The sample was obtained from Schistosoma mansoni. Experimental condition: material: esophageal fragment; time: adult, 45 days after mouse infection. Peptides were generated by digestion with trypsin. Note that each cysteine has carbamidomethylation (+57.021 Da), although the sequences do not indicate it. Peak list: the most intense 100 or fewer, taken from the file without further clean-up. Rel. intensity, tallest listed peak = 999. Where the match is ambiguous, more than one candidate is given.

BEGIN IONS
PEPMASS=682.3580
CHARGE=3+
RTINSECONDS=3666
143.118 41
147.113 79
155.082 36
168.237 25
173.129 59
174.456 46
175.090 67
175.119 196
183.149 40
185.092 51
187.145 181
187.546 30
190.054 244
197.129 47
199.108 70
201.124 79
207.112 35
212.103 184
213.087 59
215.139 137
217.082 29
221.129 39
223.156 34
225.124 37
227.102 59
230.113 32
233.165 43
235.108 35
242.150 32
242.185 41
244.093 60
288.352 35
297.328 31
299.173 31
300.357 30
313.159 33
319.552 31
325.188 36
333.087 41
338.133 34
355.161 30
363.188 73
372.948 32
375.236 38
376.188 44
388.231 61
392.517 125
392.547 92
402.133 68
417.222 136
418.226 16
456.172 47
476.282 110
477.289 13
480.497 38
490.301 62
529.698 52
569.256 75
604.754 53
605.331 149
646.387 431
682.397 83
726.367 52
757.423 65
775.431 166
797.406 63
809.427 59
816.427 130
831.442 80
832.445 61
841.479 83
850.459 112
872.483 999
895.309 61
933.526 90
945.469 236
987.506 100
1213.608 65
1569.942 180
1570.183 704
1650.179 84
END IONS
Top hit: KTFLDPNEIDPEGLTSLR
Probability: 99%
Modified residues: none; Formula: C90H145N23O31; Calculated mass: 2044.0477 Da; Explained intensity: 37%; Bonds covered: 11 of 17; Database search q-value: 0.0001; Protein: Prolyl endopeptidase (W8GKU3); Residues: 113-130; Precursor neutral mass: 2044.052 Da; Order not fixed by the main ion series: K1-L4, P6-N7, G13-L14, S16-L17
Annotated peaks:
175.119: y1+
375.236: y3+
476.282: y4+
646.387: y6+
775.431: y7+
872.483: y8+
987.506: y9+
490.301: b4+
605.331: b5+
816.427: b7+
945.469: b8+
757.423: y7-H2O+
376.188: int(FLD)
456.172: int(DPNE)
569.256: int(PNEID)
477.289: y4+ isotope